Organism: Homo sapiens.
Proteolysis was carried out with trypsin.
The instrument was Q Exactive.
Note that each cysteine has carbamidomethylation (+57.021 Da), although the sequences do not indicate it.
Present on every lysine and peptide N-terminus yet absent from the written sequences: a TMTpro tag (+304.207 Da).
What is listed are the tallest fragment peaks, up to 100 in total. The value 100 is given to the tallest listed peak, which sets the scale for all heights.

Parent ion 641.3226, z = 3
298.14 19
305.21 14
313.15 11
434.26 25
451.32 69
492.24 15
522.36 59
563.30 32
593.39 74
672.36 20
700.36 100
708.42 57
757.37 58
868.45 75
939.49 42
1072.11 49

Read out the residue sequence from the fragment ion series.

The precursor appears at m/z 641.3226 with charge 3+; its neutral mass is 1920.946 Da.

y series (read from the C-terminus; start 19.018, water plus a proton):
y1 451.32: +432.30 = K(+304.21)
y2 522.36: +71.04 = A
y3 593.39: +71.03 = A
y4 708.42: +115.03 = D
y5 868.45: +160.03 = C(+57.02)
y6 939.49: +71.04 = A
From the last y ion to the whole peptide (MH+): 982.46 = a gap, not read here

The b ladder begins at 1.007 (a proton) and is read from the N-terminus:
b1 434.26: +433.25 = E with the terminal +304.21
b2 563.30: +129.04 = E
b3 700.36: +137.06 = H
b4 757.37: +57.01 = G

Across the two ladders, b 757.37 to the complement of y 939.49: 226.10 = a gap (could be E + P, in either order)

Result: EEHG[226.10]ACDAAK, incomplete where a mass is shown.

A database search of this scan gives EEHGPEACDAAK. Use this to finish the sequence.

PE accounts for the 226.10 gap (calc. 226.095).
The whole peptide comes to 1920.950 Da, against 1920.946 measured.

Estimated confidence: 99%
Ion assignments:
internal PEA: 298.14
intact tag: 305.21
b(1): 434.26
y(1): 451.32
b(6)^2+: 492.24
y(2): 522.36
b(2): 563.30
y(3): 593.39
a(3): 672.36
b(3): 700.36
y(4): 708.42
b(4): 757.37
y(5): 868.45
y(6): 939.49